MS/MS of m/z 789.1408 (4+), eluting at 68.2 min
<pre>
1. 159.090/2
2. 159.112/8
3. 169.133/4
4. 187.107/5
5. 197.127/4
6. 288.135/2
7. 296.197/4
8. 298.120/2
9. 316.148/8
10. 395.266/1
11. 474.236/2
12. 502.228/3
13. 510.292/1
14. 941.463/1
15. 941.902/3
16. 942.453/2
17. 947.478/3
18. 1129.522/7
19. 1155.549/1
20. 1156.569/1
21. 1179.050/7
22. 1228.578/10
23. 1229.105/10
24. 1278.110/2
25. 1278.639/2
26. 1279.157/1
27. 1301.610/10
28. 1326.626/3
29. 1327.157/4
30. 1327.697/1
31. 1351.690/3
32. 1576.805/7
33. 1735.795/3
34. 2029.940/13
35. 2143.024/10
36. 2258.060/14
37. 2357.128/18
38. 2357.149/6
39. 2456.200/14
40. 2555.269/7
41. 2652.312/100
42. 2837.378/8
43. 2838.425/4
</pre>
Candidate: SVEWPVVVDLFFYRDPEEAEKEEAAAK (prob. 90%)
Modifications: none
Formula: C145H213N33O46
Matched intensity: 77%
Bonds covered: 11 of 26
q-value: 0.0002
Residues the ladder does not order: S1-V2, Y13-D15, P16-K27
Annotation: immonium W = 159.09 | a2 = 159.11 | int. PV-CO = 169.13 | b2 = 187.11 | int. PV = 197.13 | int. PVV = 296.20 | b3 = 316.15 | int. PVVV = 395.27 | a4 = 474.24 | b4 = 502.23 | int. PVVVD = 510.29 | y19++ = 1129.52 | y20++ = 1179.05 | y12 = 1301.61 | y15 = 1735.80 | y17 = 2029.94 | y18 = 2143.02 | y19 = 2258.06 | y20 = 2357.13 | y21 = 2456.20 | y22 = 2555.27 | y23 = 2652.31 | y24 = 2838.43

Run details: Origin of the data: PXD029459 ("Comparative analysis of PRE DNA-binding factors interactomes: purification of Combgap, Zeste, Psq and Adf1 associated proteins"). Sample: Drosophila melanogaster. Digestion of the proteins employed trypsin. Measurements were performed with Orbitrap Fusion Lumos as the instrument.